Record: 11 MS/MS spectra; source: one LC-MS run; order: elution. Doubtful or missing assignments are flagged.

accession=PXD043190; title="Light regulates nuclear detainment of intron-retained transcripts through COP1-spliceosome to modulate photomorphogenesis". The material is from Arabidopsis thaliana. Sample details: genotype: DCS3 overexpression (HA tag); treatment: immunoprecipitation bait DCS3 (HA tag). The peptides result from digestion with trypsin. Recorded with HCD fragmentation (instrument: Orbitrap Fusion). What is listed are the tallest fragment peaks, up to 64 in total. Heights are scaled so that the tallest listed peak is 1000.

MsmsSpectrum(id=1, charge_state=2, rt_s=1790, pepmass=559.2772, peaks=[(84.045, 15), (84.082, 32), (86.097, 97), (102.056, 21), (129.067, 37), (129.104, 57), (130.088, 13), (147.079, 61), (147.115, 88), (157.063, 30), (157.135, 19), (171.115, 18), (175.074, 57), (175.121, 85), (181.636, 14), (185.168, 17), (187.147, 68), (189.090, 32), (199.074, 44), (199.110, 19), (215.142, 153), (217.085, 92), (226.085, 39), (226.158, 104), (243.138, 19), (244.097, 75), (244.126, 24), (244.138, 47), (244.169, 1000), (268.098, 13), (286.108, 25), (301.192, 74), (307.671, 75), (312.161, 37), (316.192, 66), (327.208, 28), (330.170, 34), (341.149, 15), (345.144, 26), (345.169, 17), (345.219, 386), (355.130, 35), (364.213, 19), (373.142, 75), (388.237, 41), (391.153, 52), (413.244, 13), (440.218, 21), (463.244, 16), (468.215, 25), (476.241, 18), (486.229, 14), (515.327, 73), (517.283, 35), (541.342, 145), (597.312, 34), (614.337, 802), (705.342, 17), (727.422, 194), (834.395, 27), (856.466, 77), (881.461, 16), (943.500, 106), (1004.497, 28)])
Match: SSSELPENVR
ID confidence: almost certain, 99%
Explained peaks: imm(E-H2O) (84.045), imm(L/I) (86.097), imm(E) (102.056), a2 (147.079), b2-H2O (157.063), b2 (175.074), y1 (175.121), b3-H2O (244.097), y5++ (307.671), internal-SEL-H2O (312.161), internal-SEL (330.170), internal-PEN (341.149), y6++ (364.213), b4-H2O (373.142), y3 (388.237), b4 (391.153), y8-H2O++ (463.244), b5-H2O (486.229), y4 (517.283), y5-NH3 (597.312), y5 (614.337), y6 (727.422), y7 (856.466), y8 (943.500)

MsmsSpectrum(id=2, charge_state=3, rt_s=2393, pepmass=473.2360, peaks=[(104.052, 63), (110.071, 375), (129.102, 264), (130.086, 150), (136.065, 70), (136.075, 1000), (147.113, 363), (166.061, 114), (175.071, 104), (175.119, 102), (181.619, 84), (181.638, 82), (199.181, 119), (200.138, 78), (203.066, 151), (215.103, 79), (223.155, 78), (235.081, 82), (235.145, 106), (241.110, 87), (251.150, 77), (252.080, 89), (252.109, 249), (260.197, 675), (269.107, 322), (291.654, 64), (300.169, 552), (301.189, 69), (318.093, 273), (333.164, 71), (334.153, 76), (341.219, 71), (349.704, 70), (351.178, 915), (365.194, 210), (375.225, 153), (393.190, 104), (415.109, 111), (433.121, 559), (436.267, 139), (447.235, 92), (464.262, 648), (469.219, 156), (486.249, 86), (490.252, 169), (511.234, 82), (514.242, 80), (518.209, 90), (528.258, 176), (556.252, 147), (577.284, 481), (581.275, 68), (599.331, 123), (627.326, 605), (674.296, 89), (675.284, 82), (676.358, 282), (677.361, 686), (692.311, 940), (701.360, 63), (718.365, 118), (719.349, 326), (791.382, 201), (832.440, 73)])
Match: VNHIYVN[+0.9840]SDDIK
ID confidence: almost certain, 99%
Explained peaks: imm(H) (110.071), y1-H2O (129.102), y1-NH3 (130.086), imm(Y) (136.075), y1 (147.113), internal-N[+0.9840]S-CO (175.071), internal-N[+0.9840]S (203.066), internal-VN[+0.9840] (215.103), internal-HI-CO (223.155), internal-HI (251.150), internal-NH (252.109), y2 (260.197), internal-N[+0.9840]SD (318.093), b3-H2O (333.164), b3-NH3 (334.153), b3 (351.178), internal-NHI (365.194), y3 (375.225), internal-N[+0.9840]SDD (433.121), a4 (436.267), b4-NH3 (447.235), b4 (464.262), y4 (490.252), internal-NHIY (528.258), y5 (577.284), a5 (599.331), b5 (627.326), y6-H2O (674.296), y6-NH3 (675.284), y6 (692.311), y7 (791.382)

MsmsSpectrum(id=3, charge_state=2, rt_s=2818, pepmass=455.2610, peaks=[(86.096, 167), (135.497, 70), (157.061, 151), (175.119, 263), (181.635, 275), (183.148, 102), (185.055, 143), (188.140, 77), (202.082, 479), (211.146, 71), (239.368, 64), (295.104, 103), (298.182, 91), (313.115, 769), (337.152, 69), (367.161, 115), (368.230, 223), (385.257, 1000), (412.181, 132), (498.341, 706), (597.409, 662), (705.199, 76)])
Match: D[-18.0106]SQVIPIR
ID confidence: about even, 55%
Close rivals: DS[-18.0106]QVIPIR (less likely, 35%)
Explained peaks, taking the likeliest candidate: imm(L/I) (86.096), a2 (157.061), y1 (175.119), internal-IP-CO (183.148), b2 (185.055), internal-IP (211.146), b3-H2O (295.104), b3 (313.115), y3-NH3 (368.230), y3 (385.257), b4 (412.181), y4 (498.341), y5 (597.409)

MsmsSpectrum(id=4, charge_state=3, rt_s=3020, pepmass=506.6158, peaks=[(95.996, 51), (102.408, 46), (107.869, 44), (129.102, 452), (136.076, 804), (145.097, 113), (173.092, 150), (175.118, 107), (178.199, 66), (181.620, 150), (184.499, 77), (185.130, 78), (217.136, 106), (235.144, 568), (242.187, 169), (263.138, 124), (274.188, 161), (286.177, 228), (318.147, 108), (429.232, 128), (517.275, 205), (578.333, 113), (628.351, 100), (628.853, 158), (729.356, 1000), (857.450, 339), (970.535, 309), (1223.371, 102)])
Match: VYTAILKPDNEVR
ID confidence: almost certain, 99%
Explained peaks: imm(Y) (136.076), internal-TA-CO (145.097), internal-TA (173.092), y1 (175.118), internal-AI (185.130), a2 (235.144), internal-LK (242.187), b2 (263.138), y2 (274.188), internal-TAI (286.177), y7++ (429.232), y4 (517.275), y11++ (628.351), y6 (729.356), y7 (857.450), y8 (970.535)

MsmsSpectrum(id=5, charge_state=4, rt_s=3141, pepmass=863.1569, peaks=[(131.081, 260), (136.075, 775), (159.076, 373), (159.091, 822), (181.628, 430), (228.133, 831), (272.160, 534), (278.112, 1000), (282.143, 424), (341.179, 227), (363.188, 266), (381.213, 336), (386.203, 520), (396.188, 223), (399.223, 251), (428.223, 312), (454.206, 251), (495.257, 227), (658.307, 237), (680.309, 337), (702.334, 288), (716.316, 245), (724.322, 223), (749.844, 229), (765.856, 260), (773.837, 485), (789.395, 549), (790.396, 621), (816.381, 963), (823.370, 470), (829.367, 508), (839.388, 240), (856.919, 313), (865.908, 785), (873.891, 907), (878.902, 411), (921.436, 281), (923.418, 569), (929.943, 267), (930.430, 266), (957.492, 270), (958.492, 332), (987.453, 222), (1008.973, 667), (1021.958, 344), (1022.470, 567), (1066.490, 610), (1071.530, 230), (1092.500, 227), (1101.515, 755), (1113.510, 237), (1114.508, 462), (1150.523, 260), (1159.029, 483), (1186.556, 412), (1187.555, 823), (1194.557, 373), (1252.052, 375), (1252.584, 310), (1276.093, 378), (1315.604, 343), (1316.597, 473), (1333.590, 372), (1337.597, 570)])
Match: unassigned

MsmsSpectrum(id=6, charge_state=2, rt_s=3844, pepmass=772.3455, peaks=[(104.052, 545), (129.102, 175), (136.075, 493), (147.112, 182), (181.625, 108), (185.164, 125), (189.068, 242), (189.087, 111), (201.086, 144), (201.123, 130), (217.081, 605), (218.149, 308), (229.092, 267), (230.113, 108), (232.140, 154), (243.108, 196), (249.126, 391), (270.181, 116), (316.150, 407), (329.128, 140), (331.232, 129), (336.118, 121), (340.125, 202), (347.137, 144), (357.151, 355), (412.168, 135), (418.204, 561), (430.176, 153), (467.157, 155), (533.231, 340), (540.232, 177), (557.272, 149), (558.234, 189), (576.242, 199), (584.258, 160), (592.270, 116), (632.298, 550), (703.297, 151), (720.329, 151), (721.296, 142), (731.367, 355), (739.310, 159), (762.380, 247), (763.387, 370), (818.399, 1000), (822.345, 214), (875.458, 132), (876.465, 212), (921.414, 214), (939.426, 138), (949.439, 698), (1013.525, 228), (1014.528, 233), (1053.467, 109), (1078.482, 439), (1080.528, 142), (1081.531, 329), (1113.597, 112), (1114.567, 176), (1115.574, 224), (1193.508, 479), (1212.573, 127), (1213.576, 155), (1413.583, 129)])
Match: MGGTTQYTVNNQMV
ID confidence: almost certain, 99%
Explained peaks: imm(M) (104.052), imm(Y) (136.075), b2 (189.068), y2 (249.126), b4-H2O (329.128), b4 (347.137), internal-NNQ (357.151), b5-H2O (430.176), b6-H2O (558.234), b6 (576.242), b7-H2O (721.296), b7 (739.310), b8-H2O (822.345), b9-H2O (921.414), b9 (939.426), b10 (1053.467)

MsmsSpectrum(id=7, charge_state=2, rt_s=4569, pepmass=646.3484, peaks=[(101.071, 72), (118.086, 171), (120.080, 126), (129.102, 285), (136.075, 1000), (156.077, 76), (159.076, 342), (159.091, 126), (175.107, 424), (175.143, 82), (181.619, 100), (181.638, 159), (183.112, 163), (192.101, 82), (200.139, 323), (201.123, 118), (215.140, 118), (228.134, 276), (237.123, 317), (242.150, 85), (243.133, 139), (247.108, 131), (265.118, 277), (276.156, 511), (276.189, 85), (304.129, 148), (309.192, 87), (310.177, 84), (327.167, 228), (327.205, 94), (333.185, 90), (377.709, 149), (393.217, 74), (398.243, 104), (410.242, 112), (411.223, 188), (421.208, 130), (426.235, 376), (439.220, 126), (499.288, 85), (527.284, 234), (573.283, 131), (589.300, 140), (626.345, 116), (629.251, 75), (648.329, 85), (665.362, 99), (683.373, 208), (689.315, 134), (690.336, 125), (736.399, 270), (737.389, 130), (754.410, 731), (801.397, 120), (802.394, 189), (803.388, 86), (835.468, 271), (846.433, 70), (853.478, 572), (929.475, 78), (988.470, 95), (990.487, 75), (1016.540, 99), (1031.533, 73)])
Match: QVVTPTGAVYTGV
ID confidence: almost certain, 99%
Explained peaks: a1 (101.071), y1 (118.086), imm(Y) (136.075), internal-TG (159.076), y2 (175.107), internal-VT-H2O (183.112), a2 (200.139), internal-VT (201.123), b2 (228.134), internal-YT-CO (237.123), internal-YT-H2O (247.108), internal-YT (265.118), y3 (276.156), b3-H2O (309.192), b3-NH3 (310.177), internal-PTGA (327.167), b3 (327.205), b4-H2O (410.242), b4-NH3 (411.223), y4-H2O (421.208), internal-PTGAV (426.235), y4 (439.220), internal-PTGAVY (589.300), b6 (626.345), y7-H2O (648.329), b7-H2O (665.362), b7 (683.373), b8-H2O (736.399), b8-NH3 (737.389), b8 (754.410), b9-H2O (835.468), y9-H2O (846.433), b9 (853.478), b10 (1016.540)

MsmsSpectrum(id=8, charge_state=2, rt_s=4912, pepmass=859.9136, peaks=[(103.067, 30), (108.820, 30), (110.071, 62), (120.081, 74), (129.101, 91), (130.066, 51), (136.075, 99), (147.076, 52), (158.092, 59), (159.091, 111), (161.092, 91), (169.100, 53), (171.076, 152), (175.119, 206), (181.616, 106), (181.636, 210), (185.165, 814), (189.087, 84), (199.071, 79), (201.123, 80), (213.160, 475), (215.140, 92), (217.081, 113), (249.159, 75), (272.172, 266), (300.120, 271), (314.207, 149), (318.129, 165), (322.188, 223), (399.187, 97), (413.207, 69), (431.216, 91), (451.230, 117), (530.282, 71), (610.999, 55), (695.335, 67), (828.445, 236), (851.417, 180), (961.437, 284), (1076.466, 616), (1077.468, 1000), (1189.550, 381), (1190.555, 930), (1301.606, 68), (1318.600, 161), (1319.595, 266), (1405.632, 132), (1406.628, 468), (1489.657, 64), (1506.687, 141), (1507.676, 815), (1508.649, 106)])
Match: IVTSEIDN[-17.0265]GLNEEFR
ID confidence: less likely, 35%
Close rivals: IVTSEIDNGLN[-17.0265]EEFR (less likely, 35%); anything else (less likely, 30%)
Explained peaks, taking the likeliest candidate: imm(F) (120.081), y1-NH3 (158.092), y1 (175.119), a2 (185.165), b2 (213.160), internal-TSE-H2O (300.120), b3 (314.207), internal-TSE (318.129), y2 (322.188), internal-TSEI (431.216), y3 (451.230), b5 (530.282), y8 (961.437), y9 (1076.466), y10 (1189.550), y11 (1318.600), y12 (1405.632), y13-NH3 (1489.657)

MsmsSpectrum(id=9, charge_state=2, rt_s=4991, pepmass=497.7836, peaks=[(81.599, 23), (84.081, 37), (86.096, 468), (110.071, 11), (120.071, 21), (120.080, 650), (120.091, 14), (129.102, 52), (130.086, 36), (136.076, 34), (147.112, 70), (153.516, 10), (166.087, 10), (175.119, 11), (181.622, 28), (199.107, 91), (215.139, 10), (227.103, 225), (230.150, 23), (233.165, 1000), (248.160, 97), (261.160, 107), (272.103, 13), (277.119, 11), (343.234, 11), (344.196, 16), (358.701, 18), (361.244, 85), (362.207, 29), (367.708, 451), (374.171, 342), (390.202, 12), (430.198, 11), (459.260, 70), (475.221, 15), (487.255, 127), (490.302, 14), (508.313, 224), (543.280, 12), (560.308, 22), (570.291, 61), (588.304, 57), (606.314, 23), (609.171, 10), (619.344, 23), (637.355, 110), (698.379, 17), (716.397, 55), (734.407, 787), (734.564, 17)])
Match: FIPEFLTK
ID confidence: almost certain, 99%
Explained peaks: imm(K-NH3) (84.081), imm(L/I) (86.096), imm(F) (120.080), y1-H2O (129.102), y1-NH3 (130.086), y1 (147.112), internal-PE-CO (199.107), internal-LT (215.139), internal-PE (227.103), y2-H2O (230.150), a2 (233.165), y2 (248.160), b2 (261.160), internal-EF (277.119), y3-H2O (343.234), internal-FLT-H2O (344.196), y6-H2O++ (358.701), y3 (361.244), internal-FLT (362.207), y6++ (367.708), internal-PEF (374.171), internal-EFL (390.202), a4 (459.260), b4 (487.255), y4-H2O (490.302), y4 (508.313), internal-PEFLT (588.304), y5-H2O (619.344), y5 (637.355), y6-H2O (716.397), y6 (734.407)

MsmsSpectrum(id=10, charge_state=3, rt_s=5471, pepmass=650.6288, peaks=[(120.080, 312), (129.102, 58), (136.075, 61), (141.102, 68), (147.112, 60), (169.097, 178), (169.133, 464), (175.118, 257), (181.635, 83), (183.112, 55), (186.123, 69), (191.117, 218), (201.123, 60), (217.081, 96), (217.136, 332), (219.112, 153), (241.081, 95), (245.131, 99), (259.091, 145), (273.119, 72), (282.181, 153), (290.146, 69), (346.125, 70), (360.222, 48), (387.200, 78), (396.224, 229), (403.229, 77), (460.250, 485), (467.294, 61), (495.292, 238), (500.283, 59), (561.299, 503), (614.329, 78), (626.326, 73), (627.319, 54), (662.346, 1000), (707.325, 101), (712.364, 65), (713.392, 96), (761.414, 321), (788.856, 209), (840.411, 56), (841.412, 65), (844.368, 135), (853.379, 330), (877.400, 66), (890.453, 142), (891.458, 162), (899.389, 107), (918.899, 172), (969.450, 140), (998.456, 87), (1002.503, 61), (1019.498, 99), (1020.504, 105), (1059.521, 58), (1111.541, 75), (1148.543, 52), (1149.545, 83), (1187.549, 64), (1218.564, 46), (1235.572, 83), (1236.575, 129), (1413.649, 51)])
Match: LMEYGNMLVMEQENVK, carrying a sodium ion in place of a proton (+21.982 Da) at an undetermined site
ID confidence: highly likely, 90%
Explained peaks: y1-H2O (129.102), imm(Y) (136.075), y1 (147.112), a2 (217.136), b2 (245.131), y3 (360.222), y12++ (707.325), y13++ (788.856), y14-H2O++ (844.368), y14++ (853.379), y7 (899.389), y15++ (918.899), y8 (998.456), y9 (1111.541), y12 (1413.649)

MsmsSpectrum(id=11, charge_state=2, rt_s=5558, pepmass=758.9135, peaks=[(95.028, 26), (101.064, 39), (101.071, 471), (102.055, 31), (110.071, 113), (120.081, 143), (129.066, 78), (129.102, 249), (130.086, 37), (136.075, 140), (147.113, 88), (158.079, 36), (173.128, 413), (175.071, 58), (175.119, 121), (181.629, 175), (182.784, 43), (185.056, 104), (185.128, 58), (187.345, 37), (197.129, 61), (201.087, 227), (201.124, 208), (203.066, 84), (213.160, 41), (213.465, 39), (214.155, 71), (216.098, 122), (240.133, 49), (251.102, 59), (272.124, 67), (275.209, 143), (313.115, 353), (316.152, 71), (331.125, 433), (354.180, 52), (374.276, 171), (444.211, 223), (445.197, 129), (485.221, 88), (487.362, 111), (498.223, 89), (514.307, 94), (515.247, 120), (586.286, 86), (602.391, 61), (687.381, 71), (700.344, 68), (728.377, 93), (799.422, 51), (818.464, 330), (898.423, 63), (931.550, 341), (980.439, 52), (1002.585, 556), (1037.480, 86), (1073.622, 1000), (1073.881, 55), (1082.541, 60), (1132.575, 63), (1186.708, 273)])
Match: DSQIAALSEDIVKK
ID confidence: almost certain, 99%
Explained peaks: imm(Q) (101.071), imm(E) (102.055), y1-H2O (129.102), y1-NH3 (130.086), y1 (147.113), internal-LS-CO (173.128), a2 (175.071), b2-H2O (185.056), internal-IA (185.128), internal-LS (201.124), b2 (203.066), internal-IV (213.160), internal-SQ (216.098), y2 (275.209), b3-H2O (313.115), b3 (331.125), y3 (374.276), b4 (444.211), internal-LSED (445.197), y4 (487.362), b5-NH3 (498.223), b5 (515.247), b6 (586.286), y5 (602.391), y7 (818.464), b9-NH3 (898.423), y8 (931.550), y9 (1002.585), y10 (1073.622), y11 (1186.708)